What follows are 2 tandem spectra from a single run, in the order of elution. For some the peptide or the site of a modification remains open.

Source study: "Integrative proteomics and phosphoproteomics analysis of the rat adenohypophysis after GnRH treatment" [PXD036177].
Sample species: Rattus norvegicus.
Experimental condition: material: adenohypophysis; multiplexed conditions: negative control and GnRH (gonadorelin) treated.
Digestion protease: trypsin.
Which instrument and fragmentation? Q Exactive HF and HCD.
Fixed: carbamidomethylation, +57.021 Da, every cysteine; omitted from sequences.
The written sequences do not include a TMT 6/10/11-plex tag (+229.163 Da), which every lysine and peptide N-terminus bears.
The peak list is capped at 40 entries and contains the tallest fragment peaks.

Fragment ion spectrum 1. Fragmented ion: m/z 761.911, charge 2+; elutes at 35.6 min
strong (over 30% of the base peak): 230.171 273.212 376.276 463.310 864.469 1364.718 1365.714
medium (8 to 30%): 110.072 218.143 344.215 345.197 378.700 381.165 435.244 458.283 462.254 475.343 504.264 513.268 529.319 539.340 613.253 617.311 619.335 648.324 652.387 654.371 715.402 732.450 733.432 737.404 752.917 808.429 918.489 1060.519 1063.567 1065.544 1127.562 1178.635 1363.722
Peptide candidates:
* DIAWTEDSK	0.99
Calculated monoisotopic mass: 1521.8081 Da | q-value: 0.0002 | From protein: WD repeat-containing protein 1 (Wdr1, Q5RKI0)
Labelled peaks: 376.276 (y1+), 463.310 (y2+), 808.429 (y5+), 1065.544 (y7+), 1178.635 (y8+), 345.197 (b1+), 458.283 (b2+), 529.319 (b3+), 715.402 (b4+), 1060.519 (b7+), 752.917 (parent-H2O++), 230.171 (cleaved tag)

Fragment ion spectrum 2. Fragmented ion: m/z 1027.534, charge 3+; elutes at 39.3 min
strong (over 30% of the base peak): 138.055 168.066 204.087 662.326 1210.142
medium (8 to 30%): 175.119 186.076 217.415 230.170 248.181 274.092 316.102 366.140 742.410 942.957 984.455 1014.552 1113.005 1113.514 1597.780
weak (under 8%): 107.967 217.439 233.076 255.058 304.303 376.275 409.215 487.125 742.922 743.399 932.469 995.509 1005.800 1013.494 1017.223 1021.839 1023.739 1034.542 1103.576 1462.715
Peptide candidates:
* GTFAHLSELHCDKLHVDPENFR	0.60
Labelled peaks: 175.119 (y1+), 662.326 (y5+), 1013.494 (y8+), 742.410 (y10++), 743.399 (b5+), 1597.780 (b12+), 1034.542 (b14++), 1210.142 (b17++), 1021.839 (parent-NH3+++), 230.170 (cleaved tag)